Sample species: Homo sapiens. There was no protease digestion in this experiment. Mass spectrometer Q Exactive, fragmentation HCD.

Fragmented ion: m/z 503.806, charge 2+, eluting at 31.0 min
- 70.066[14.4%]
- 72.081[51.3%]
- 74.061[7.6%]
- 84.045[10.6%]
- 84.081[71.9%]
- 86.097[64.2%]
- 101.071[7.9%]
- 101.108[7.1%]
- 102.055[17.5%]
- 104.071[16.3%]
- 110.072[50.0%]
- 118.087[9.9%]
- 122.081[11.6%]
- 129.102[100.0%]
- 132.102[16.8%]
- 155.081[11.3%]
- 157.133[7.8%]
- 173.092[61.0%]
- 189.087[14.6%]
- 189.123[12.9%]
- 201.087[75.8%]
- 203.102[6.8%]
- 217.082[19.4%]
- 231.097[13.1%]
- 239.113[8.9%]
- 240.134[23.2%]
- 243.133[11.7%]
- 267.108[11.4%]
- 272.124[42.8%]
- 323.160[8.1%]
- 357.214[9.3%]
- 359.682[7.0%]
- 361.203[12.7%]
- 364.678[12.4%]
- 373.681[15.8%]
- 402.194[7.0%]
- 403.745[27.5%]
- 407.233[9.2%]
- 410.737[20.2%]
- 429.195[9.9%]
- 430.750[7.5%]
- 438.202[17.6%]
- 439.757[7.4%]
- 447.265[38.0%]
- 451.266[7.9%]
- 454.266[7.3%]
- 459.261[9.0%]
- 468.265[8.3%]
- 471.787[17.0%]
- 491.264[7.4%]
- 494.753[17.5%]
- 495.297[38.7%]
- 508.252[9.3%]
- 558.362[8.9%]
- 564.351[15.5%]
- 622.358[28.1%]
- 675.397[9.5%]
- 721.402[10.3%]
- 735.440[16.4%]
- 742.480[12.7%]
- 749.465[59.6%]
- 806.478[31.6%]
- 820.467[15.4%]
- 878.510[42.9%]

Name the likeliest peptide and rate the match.
1. KEGKIYRL (0.99)

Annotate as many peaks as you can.
imm(E-H2O) (84.045); imm(K-NH3) (84.081); imm(L/I) (86.097); a1 (101.108); imm(E) (102.055); y1 (132.102); b2-H2O (240.134); y7-H2O++ (430.750); y7++ (439.757); y3 (451.266); precursor-NH3++ (495.297); y4 (564.351); y6 (749.465); y7 (878.510)
Probably co-isolated: AEALSKM[+15.9949]KL, 2+, precursor 503.78. Ions: b2 (201.087); b3 (272.124); y3 (407.233); y5 (622.358); y6 (735.440); y7 (806.478)